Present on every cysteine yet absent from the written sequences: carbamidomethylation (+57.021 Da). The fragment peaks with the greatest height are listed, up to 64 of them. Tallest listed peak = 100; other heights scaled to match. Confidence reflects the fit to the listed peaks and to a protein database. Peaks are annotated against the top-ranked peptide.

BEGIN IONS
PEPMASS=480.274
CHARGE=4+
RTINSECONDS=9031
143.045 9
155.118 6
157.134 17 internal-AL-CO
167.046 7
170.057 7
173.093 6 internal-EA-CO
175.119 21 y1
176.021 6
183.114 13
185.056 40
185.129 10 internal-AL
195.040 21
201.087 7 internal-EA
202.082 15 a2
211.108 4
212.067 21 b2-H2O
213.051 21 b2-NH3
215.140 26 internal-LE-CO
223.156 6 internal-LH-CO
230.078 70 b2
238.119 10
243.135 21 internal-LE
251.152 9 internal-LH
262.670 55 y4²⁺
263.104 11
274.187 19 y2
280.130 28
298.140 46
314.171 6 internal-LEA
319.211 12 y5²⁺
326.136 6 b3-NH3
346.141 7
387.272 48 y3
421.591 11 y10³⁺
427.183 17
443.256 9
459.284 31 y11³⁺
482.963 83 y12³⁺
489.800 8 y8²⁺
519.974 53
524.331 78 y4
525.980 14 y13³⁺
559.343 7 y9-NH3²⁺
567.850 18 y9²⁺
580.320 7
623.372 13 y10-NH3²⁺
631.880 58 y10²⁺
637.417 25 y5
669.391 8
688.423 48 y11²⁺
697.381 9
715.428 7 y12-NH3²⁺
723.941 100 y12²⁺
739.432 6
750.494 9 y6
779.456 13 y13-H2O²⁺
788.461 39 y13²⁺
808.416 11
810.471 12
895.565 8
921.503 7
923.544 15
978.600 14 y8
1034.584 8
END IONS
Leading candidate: DNLEALQRPMLLHLVR (confidence 0.99)
Modified residues: none | Monoisotopic mass: 1917.0618 Da | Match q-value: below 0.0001 | From protein: Microsomal triglyceride transfer protein large subunit (Mttp, O08601) | Position in protein: 114-129 | Species: Mus musculus | Observed mass: 1917.067 Da

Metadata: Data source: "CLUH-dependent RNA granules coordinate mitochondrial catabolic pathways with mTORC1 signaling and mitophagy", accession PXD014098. The biological source of the sample is Mus musculus. Recorded for this sample: material: primary hepatocytes; genotype: liver-specific Cluh knockout. Protease for the digest: trypsin. Precursors were fragmented using HCD; instrument: Q Exactive.